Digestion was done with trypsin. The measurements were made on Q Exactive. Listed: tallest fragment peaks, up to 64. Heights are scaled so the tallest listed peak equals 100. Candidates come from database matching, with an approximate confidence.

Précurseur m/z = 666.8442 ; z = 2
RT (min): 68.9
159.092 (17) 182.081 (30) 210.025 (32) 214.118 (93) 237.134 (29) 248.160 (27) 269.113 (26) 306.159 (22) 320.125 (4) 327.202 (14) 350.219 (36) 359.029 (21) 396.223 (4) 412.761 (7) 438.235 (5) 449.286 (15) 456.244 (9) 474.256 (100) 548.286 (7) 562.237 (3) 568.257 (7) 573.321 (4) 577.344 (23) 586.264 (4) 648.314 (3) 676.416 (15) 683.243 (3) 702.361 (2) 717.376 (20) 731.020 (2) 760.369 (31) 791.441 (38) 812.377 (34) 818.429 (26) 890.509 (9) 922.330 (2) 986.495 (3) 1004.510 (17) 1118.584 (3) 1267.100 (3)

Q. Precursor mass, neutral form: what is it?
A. Mass (neutral) 1331.674 Da, computed as (m/z − 1.00728) × 2.

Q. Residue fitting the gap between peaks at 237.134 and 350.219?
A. Gap 113.085: leucine or isoleucine (L/I), residue mass 113.084.

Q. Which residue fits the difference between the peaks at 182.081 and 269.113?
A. It works out to 87.032, which fits serine (S) (residue mass 87.032).

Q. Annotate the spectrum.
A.
- 182.081: y1 +Y
- 269.113: y2 +S
- 237.134: b2 +VH
- 350.219: b3 +I
- 449.286: b4 +V
- 577.344: b5 +Q
- 676.416: b6 +V
- 791.441: b7 +D
- 396.223: b7++
- 890.509: b8 +V
- 327.202: int. VQV

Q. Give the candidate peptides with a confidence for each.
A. VHIVQVDVSSSY
ID confidence: near certain, 99%

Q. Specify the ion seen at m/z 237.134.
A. For m/z 237.134, the assignment is b2: the first 2 residues (VH), charge 1+.

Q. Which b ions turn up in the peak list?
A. b2, b3, b4, b5, b6, b7 and b8.

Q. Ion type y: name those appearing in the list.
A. y1 and y2.

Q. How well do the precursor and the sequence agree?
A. The theoretical m/z is 666.8433, which gives an error of +1.3 ppm.